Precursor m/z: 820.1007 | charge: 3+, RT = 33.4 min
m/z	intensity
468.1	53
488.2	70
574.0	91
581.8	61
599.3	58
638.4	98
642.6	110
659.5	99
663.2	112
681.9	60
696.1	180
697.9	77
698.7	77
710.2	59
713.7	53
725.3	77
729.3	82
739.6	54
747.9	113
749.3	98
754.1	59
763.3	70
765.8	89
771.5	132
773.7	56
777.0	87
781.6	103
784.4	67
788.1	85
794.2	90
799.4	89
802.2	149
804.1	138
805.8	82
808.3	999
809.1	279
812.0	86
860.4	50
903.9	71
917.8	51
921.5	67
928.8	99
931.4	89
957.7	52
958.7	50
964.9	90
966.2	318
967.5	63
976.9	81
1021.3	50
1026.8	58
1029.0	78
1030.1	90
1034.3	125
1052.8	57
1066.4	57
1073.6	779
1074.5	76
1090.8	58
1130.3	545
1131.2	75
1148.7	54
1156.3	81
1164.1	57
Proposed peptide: QAISQADQLIDETKNSVEKVNK [near certain, 99%]
Modified residues: none
Chemical formula: C103H176N30O39
Theoretical neutral mass: 2457.2711 Da
Precursor mass error: +3.7 ppm
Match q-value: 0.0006
Precursor neutral mass: 2457.280 Da
Stretches of unproven order: Q1-A2, A6-I10, T13-E18, K19-K22
Fragment matches:
| m/z | ion |
|---|---|
| 1073.6 | y19++ |
| 1130.3 | y20++ |
| 966.2 | y17++ |
| 696.1 | y12++ |
| 638.4 | y11++ |
| 574.0 | y10++ |
| 1030.1 | y18++ |
| 488.2 | y4+ |

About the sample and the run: Organism(s): Trichococcus patagoniensis. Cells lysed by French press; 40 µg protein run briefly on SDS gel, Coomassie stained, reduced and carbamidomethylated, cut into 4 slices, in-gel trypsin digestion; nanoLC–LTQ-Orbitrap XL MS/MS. Sample details: strain: DSM 18806T; material: cells; treatment: growth at 30 °C; extract: French press lysate, in-gel tryptic digest; fraction: gel slice a. Proteolytic enzyme: trypsin. The experiment used CID for fragmentation. Low-resolution MS/MS; allow 0.5 m/z on fragment masses.